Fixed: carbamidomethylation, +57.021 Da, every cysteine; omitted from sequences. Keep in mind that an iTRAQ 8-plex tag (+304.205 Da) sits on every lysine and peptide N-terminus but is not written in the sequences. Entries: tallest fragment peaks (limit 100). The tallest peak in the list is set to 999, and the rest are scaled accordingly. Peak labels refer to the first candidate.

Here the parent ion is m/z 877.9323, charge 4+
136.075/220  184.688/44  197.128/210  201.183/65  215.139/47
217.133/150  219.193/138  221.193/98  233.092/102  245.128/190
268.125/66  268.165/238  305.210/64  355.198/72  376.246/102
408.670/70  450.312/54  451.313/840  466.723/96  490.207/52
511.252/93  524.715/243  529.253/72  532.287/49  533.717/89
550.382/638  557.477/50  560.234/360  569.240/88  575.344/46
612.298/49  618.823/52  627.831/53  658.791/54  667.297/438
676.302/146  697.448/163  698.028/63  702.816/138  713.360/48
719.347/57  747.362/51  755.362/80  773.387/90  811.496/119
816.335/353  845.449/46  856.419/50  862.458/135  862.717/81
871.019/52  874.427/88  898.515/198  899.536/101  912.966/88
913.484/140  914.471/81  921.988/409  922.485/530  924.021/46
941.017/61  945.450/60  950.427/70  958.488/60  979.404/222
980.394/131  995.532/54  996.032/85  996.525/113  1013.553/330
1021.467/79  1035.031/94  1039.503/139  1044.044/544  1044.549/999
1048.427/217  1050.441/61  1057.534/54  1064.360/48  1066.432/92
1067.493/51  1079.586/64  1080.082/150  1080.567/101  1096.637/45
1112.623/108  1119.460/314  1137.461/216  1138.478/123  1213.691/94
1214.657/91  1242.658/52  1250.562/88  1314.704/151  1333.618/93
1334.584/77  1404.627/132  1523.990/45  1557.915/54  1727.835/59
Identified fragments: 451.313 y1 +K, 550.382 y2 +V, 697.448 y3 +F, 811.496 y4 +N, 898.515 y5 +S, 1013.553 y6 +D, 1112.623 y7 +V, 1213.691 y8 +T, 1314.704 y9 +T, 921.988 y15(2+), 995.532 y16(2+) +F, 1044.044 y17(2+) +P, 1079.586 y18(2+) +A, 376.246 b1 +A, 816.335 b5, 979.404 b6 +Y, 1066.432 b7 +S, 1137.461 b8 +A, 1250.562 b9 +L, 996.525 y6-17, 912.966 y15-18(2+), 913.484 y15-17(2+), 1035.031 y17-18(2+), 532.287 b3-98, 1048.427 b7-18, 1039.503 b8-98, 1119.460 b8-18, 1333.618 b10-18, 1404.627 b11-18, 197.128 int. LT-18, 215.139 int. LT, 217.133 int. PF-28, 245.128 int. PF, 529.253 int. PSTGSV, 136.075 imm(Y), 305.210 whole tag, 922.485 y15(2+) isotope, 980.394 b6 isotope, 996.032 y16(2+) isotope, 1044.549 y17(2+) isotope, 1080.082 y18(2+) isotope, 1080.567 y18(2+) 2nd isotope, 1138.478 b8 isotope
Peptide call: ASS[+79.9663]GEYSALTAPFPSTGSVTTVDSNFVK (45%); alternatively AS[+79.9663]SGEYSALTAPFPSTGSVTTVDSNFVK (40%); alternatively ASSGEY[+79.9663]SALTAPFPSTGSVTTVDSNFVK (15%)
Too few site-determining ions to place the modification firmly.

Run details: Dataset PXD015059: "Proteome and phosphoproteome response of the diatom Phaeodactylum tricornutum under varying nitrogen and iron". The material is from Phaeodactylum tricornutum. The sample: material: cells; fraction: fraction 2. The peptides were measured on LTQ Orbitrap Velos.